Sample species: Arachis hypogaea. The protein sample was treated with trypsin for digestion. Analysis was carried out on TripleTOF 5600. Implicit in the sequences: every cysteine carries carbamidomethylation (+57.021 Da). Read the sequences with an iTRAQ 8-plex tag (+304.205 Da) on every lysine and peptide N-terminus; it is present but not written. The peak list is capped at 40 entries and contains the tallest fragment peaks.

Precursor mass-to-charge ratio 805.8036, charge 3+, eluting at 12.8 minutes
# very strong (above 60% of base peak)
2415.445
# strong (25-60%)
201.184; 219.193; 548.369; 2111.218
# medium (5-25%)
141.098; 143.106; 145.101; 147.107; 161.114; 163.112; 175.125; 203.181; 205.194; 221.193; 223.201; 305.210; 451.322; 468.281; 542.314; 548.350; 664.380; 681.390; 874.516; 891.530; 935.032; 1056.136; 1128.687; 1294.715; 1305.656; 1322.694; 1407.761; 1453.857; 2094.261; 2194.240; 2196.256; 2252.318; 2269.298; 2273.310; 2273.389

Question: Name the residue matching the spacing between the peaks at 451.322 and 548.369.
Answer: gap=97.047; residue=proline (P); residue mass=97.053

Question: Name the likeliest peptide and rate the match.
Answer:
1. YGRPLLGCTIKPK (almost certain, 99%)

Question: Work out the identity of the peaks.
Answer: 305.210 [whole tag], 451.322 [y1], 468.281 [b1], 548.369 [y2], 664.380 [b3-NH3], 681.390 [b3], 874.516 [b5-NH3], 891.530 [b5], 1294.715 [a9], 1305.656 [b9-NH3], 1322.694 [b9], 2415.445 [precursor]

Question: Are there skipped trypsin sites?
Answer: No missed cleavages.

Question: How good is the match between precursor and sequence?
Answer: The calculated m/z comes out at 805.8273, for an error of -29.4 ppm.